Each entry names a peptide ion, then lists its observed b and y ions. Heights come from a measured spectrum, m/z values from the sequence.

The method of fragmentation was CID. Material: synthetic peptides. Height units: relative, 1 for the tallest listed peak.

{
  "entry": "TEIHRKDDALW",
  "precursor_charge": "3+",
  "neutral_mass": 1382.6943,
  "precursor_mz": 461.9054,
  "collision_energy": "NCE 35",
  "productMz": [205.097, 231.098, 241.124, 318.181, 319.174, 344.182, 374.187, 383.222, 389.218, 440.735, 452.238, 481.241, 498.249, 504.245, 520.767, 533.767, 577.309, 590.309, 637.342, 641.831, 747.367, 765.437, 880.464, 903.468, 995.490, 1066.528],
  "rel": [0.104, 0.019, 0.001, 0.007, 0.002, 0.004, 0.001, 0.001, 0.002, 0.015, 0.016, 0.008, 0.006, 0.001, 0.015, 0.019, 0.114, 1.000, 0.004, 0.006, 0.001, 0.001, 0.001, 0.001, 0.001, 0.001],
  "ion": ["y1", "b2", "b4++", "y2", "b5++", "b3", "y6++", "b6++", "y3", "b7++", "y7++", "b4", "b8++", "y4", "y8++", "b9++", "y9++", "b10++", "b5", "y10++", "y6", "b6", "b7", "y7", "b8", "b9"]
}

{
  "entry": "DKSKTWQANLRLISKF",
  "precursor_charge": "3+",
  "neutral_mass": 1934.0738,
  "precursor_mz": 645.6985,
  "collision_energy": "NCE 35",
  "productMz": [191.110, 230.132, 244.129, 294.181, 304.194, 331.161, 381.213, 382.245, 437.725, 459.256, 473.243, 494.297, 530.265, 531.327, 560.304, 586.807, 595.356, 607.381, 664.857, 688.396, 721.399, 738.920, 746.383, 763.482, 777.941, 802.967, 821.457, 846.483, 874.442, 876.567, 885.505, 910.531, 945.479, 990.609, 1059.522, 1061.647, 1172.606, 1189.705, 1375.784, 1476.832, 1554.875, 1641.907],
  "rel": [0.004, 0.006, 0.048, 0.034, 0.004, 0.024, 0.049, 0.023, 0.015, 0.048, 0.021, 0.021, 0.044, 0.122, 0.034, 0.037, 0.134, 1.000, 0.024, 0.121, 0.083, 0.306, 0.052, 0.219, 0.427, 0.248, 0.428, 0.851, 0.028, 0.121, 0.512, 0.013, 0.010, 0.029, 0.005, 0.038, 0.005, 0.009, 0.001, 0.001, 0.001, 0.001],
  "ion": ["y3++", "b4++", "b2", "y2", "y5++", "b3", "y3", "y6++", "b7++", "b4", "b8++", "y4", "b9++", "y9++", "b5", "b10++", "y10++", "y5", "b11++", "y11++", "b12++", "y12++", "b6", "y6", "b13++", "y13++", "b14++", "y14++", "b7", "y7", "b15++", "y15++", "b8", "y8", "b9", "y9", "b10", "y10", "y11", "y12", "b13", "b14"]
}

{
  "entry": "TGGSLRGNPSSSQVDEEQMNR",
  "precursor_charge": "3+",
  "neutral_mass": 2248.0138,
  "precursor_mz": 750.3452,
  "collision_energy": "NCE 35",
  "productMz": [216.098, 289.162, 303.130, 315.172, 339.155, 372.193, 416.214, 420.202, 461.190, 464.236, 507.752, 510.724, 548.261, 551.268, 572.315, 574.754, 615.297, 618.270, 629.337, 661.786, 664.831, 677.304, 705.302, 722.345, 743.379, 786.866, 806.346, 810.850, 839.360, 840.432, 851.387, 915.417, 917.411, 921.373, 927.464, 973.953, 980.937, 1014.496, 1017.469, 1020.441, 1045.980, 1101.528, 1148.500, 1229.587, 1235.532, 1322.564, 1328.655, 1409.596, 1443.682, 1506.649, 1572.725, 1701.767],
  "rel": [0.006, 0.101, 0.009, 0.009, 0.010, 0.012, 0.015, 0.231, 0.013, 0.086, 0.089, 0.065, 0.217, 0.078, 0.055, 0.034, 0.655, 0.103, 0.043, 0.058, 0.657, 0.240, 0.019, 0.290, 0.279, 0.219, 0.192, 0.007, 0.027, 0.021, 0.315, 0.299, 0.035, 1.000, 0.111, 0.032, 0.283, 0.120, 0.019, 0.484, 0.025, 0.058, 0.054, 0.067, 0.050, 0.037, 0.017, 0.007, 0.008, 0.002, 0.003, 0.001],
  "ion": ["b3", "y2", "b4", "b7++", "y5++", "b8++", "b5", "y3", "y7++", "b10++", "b11++", "y8++", "y4", "b12++", "b6", "y9++", "b13++", "y10++", "b7", "y11++", "b14++", "y5", "y12++", "b15++", "b8", "b16++", "y6", "y14++", "y15++", "b9", "b17++", "b18++", "y16++", "y7", "b10", "y17++", "b19++", "b11", "y18++", "y8", "y19++", "b12", "y9", "b13", "y10", "y11", "b14", "y12", "b15", "y13", "b16", "b17"]
}

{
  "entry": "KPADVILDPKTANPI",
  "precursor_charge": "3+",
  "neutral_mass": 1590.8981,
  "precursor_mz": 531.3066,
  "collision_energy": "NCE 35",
  "productMz": [226.155, 229.155, 256.147, 297.192, 312.689, 343.198, 369.231, 370.719, 412.219, 414.235, 426.745, 428.232, 475.271, 484.774, 511.287, 515.282, 539.319, 541.316, 624.372, 625.361, 643.377, 682.383, 730.909, 732.409, 737.456, 740.430, 852.483, 855.457, 949.535, 968.541, 1077.630],
  "rel": [0.002, 0.119, 0.001, 0.003, 0.008, 0.025, 0.022, 0.056, 0.003, 0.002, 0.082, 0.017, 0.015, 0.025, 0.017, 0.010, 0.001, 0.001, 0.052, 0.056, 0.002, 1.000, 0.030, 0.015, 0.018, 0.047, 0.042, 0.019, 0.001, 0.004, 0.001],
  "ion": ["b2", "y2", "b5++", "b3", "b6++", "y3", "b7++", "y7++", "b4", "y4", "b8++", "y8++", "b9++", "y9++", "b5", "y5", "b10++", "y10++", "b6", "b12++", "y6", "b13++", "b14++", "y14++", "b7", "y7", "b8", "y8", "b9", "y9", "b10"]
}